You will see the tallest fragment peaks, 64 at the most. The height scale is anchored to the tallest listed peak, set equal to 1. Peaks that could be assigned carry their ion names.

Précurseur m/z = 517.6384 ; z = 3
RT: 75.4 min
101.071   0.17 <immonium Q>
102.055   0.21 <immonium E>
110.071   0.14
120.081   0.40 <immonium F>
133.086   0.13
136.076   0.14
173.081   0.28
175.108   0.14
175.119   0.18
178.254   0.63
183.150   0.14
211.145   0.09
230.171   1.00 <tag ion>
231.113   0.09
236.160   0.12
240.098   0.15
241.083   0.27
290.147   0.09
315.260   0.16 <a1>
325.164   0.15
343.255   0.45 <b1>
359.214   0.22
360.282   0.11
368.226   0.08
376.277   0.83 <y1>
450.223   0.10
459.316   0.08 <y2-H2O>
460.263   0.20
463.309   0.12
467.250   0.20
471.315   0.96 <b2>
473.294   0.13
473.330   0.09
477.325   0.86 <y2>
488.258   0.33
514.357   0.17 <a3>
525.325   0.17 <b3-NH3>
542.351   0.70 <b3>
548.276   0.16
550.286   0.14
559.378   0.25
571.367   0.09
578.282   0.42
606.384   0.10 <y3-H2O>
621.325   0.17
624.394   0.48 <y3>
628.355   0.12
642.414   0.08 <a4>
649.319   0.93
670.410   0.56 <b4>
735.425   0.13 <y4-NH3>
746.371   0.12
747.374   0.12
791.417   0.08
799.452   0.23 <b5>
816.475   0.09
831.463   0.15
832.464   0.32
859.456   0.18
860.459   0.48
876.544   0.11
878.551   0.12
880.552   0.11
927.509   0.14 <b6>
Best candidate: [TMT6plex]-LQAQEQFTK[TMT6plex] - very strong
Mass error: +4.1 ppm; Matched intensity: 48%; Cleavages seen: 8 of 8; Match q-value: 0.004; Observed mass: 1549.893 Da; Peptide ends: one end was not made by the enzyme

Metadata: The analysed material came from Desulfitobacterium hafniense DCB-2. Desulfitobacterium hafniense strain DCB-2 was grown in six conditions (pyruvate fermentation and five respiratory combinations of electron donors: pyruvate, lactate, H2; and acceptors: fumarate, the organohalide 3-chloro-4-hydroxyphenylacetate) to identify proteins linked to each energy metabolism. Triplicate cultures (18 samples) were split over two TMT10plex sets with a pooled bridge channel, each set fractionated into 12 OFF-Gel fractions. Recorded for this sample: strain: DCB-2; material: cells; extract: OFF-Gel peptide fraction; fraction: 03. Protein digestion was performed with trypsin. MS instrument: Orbitrap Fusion Lumos | fragmentation: HCD.